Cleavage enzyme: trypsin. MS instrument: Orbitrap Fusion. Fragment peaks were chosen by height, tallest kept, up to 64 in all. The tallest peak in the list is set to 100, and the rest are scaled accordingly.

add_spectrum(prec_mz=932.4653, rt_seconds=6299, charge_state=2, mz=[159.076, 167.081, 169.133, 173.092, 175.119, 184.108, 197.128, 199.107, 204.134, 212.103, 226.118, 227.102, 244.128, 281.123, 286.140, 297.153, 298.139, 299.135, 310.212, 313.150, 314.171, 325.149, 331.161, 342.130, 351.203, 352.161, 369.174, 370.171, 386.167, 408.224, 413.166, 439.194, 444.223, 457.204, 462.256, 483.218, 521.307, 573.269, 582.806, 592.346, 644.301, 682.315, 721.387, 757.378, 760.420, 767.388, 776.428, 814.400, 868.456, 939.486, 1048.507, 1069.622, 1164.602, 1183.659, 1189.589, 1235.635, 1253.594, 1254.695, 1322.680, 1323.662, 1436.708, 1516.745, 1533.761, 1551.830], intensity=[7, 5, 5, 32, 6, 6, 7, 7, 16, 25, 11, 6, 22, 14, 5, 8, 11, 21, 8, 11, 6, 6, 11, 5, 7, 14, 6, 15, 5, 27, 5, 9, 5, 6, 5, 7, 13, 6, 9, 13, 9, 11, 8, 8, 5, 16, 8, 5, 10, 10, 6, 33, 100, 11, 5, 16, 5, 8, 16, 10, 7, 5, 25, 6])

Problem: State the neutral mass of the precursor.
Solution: Take the m/z, subtract 1.00728, multiply what remains by 2, and you get 1862.916 Da.

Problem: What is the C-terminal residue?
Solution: Residue: lysine (K).

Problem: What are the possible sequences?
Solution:
  TAASPNSAPQAFEALGFGK (confidence 0.99)

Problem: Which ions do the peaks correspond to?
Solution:
159.076: int AS
173.092: b(2)
184.108: int PN-CO
204.134: y(2)
212.103: int PN
226.118: b(3)-H2O
244.128: b(3)
281.123: int SPN-H2O
297.153: int APQ
299.135: int SPN
313.150: b(4)-H2O
331.161: b(4)
351.203: y(3)
370.171: int ASPN
386.167: int SPNS
408.224: y(4)
444.223: int PQAF
521.307: y(5)
573.269: int PQAFE
582.806: y(11)++
592.346: y(6)
644.301: int PQAFEA
682.315: b(8)-H2O
721.387: y(7)
767.388: y(15)++
868.456: y(8)
939.486: y(9)
1164.602: y(11)
1235.635: y(12)
1322.680: y(13)
1436.708: y(14)
1516.745: y(15)-NH3
1533.761: y(15)
Likely co-fragmented peptide: VVDPEAANPVLNLASVEK [z=2] - b(3) 314.171, y(4) 462.256, y(7) 760.420, y(10) 1069.622, y(11) 1183.659, y(15) 1551.830